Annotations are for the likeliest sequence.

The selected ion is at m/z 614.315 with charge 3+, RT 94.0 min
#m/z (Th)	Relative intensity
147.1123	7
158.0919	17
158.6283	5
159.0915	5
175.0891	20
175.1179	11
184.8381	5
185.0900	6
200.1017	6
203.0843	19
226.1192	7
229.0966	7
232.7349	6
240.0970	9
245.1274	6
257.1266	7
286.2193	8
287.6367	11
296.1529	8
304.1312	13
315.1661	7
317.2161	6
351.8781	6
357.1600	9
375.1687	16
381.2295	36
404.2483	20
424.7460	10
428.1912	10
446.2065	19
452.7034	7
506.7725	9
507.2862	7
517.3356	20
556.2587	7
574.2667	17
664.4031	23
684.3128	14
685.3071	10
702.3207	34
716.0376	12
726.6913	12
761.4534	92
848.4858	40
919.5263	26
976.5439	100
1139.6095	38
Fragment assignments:
| m/z | ion |
|---|---|
| 147.11 | y1 |
| 317.22 | y3 |
| 404.25 | y4 |
| 517.34 | y5 |
| 664.40 | y6 |
| 761.45 | y7 |
| 381.23 | y7 2+ |
| 848.49 | y8 |
| 424.75 | y8 2+ |
| 919.53 | y9 |
| 976.54 | y10 |
| 1139.61 | y11 |
| 203.08 | b2 |
| 304.13 | b3 |
| 375.17 | b4 |
| 446.21 | b5 |
| 574.27 | b6 |
| 702.32 | b7 |
| 357.16 | b4-H2O |
| 428.19 | b5-H2O |
| 556.26 | b6-H2O |
| 684.31 | b7-H2O |
| 175.09 | a2 |
| 185.09 | SP internal |
| 200.10 | AQ internal |
| 245.13 | PF internal |
| 315.17 | ATAA internal |
ID: MATAAQQYGASPFLSGLK
How sure: near certain
PTMs: none
Elemental formula: C82H129N21O25S
Theoretical neutral mass: 1839.9189 Da
Matched intensity: 79%
Precursor neutral mass: 1839.923 Da
Termini: one end was not made by the enzyme
Residues the ladder does not order: M1-A2, G16-L17

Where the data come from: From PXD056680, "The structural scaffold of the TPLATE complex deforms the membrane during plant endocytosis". The material is from Arabidopsis thaliana. Proteins were digested with trypsin.